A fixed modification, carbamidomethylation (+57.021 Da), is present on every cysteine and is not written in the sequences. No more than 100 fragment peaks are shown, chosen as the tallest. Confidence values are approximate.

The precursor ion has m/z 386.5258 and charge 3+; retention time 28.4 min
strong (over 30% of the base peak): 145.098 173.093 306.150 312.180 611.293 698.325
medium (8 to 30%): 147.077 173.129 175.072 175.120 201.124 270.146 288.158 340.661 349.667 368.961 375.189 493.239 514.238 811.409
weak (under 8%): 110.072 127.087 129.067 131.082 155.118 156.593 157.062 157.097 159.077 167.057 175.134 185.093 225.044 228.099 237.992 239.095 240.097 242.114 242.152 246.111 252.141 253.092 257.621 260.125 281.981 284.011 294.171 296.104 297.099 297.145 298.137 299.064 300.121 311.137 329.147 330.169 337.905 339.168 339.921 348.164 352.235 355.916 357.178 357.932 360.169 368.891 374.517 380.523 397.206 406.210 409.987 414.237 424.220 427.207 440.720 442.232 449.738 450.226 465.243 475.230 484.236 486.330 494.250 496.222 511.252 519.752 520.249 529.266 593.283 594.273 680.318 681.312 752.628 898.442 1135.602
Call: TASSLSPSDHR [99%]
Theoretical neutral mass: 1156.5473 Da
Share of listed intensity explained: 87%
Bond coverage: 9 of 10
Taxon: Homo sapiens
Order not shown by the fragments: T1-A2
Annotation: y1 175.120 | y2 312.180 | y2^2 156.593 | y3 427.207 | y4 514.238 | y4^2 257.621 | y5 611.293 | y5^2 306.150 | y6 698.325 | y6^2 349.667 | y7 811.409 | y7^2 406.210 | y8 898.442 | y9^2 493.239 | b2 173.093 | b3 260.125 | y2-18 294.171 | y5-18 593.283 | y5-18^2 297.145 | y6-18 680.318 | y6-18^2 340.661 | y7-18^2 397.206 | y8-18^2 440.720 | y9-18^2 484.236 | y10-18^2 519.752 | y10-17^2 520.249 | b3-18 242.114 | b4-18 329.147 | b5-18 442.232 | b6-18 529.266 | a2 145.098 | p-18^3 380.523 | int. AS-28 131.082 | int. SS-28 147.077 | int. SS-18 157.062 | int. SP-28 157.097 | int. AS 159.077 | int. SL-28 173.129 | int. SS 175.072 | int. SP 185.093 | int. SL 201.124 | int. ASS-18 228.099 | int. ASS 246.111 | int. DH 253.092 | int. SSL-18 270.146 | int. SSL 288.158 | int. PSD 300.121 | int. SSLS 375.189 | H immonium 110.072

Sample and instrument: The analysed material came from Homo sapiens. Precursors were fragmented using HCD.